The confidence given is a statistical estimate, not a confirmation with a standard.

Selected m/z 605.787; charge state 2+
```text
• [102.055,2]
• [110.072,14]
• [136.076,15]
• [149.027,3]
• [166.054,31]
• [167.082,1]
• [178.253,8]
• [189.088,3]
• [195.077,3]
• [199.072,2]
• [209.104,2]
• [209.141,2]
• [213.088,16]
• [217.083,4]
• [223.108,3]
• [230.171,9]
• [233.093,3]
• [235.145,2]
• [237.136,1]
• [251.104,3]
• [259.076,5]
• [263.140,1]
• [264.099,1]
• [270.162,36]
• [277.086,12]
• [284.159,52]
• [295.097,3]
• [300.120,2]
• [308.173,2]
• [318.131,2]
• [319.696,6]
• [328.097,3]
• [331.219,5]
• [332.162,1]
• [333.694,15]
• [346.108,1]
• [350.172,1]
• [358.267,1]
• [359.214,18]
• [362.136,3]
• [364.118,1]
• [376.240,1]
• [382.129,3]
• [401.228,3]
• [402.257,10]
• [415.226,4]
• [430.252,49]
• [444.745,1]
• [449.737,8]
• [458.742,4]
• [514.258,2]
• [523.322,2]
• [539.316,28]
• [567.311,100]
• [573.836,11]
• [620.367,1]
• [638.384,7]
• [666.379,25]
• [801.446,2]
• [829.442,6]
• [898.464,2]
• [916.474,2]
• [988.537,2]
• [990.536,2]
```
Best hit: [TMT6plex]-EAHVYSEM[Oxidation]
P(correct): 99%
Alternative assignments: -
Source protein: GMP synthase [glutamine-hydrolyzing] (guaA, B8FNW7); Position in protein: 25-32; Protein's organism: Desulfitobacterium hafniense; Stretches of unproven order: none
Ion assignments: 567.311 b3, 430.252 b2, 166.054 y1, 539.316 a3, 666.379 b4, 359.214 b1, 136.076 immonium Y, 333.694 b4^2, 110.072 immonium H, 277.086 y2-H2O, 402.257 a2, 230.171 tag ion, 449.737 b6-H2O^2, 638.384 a4, 829.442 b5, 331.219 a1, 217.083 int. SE, 458.742 b6^2, 415.226 b5^2, 189.088 int. SE-CO, 233.093 int. YS-H2O, 223.108 int. YS-CO, 295.097 y2, 382.129 y3, 251.104 int. YS, 801.446 a5, 209.104 int. AH, 898.464 b6-H2O, 235.145 int. VY-CO, 916.474 b6, 102.055 immonium E, 308.173 int. AHV, 199.072 int. SE-H2O, 209.141 int. HV-CO, 514.258 b7-H2O^2, 318.131 y3-CH4SO, 237.136 int. HV, 364.118 y3-H2O, 332.162 int. VYS-H2O, 263.140 int. VY, 350.172 int. VYS

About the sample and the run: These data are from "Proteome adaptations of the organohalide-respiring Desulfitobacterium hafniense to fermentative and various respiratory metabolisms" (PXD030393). Sample from Desulfitobacterium hafniense DCB-2. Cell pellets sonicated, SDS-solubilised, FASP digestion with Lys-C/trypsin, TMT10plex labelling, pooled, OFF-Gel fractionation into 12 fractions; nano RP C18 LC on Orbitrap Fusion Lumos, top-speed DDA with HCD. Recorded for this sample: strain: DCB-2; material: cells; extract: OFF-Gel peptide fraction; fraction: 02. Proteolytic enzyme: trypsin. The fragmentation method was HCD, and the measurements were made on Orbitrap Fusion Lumos.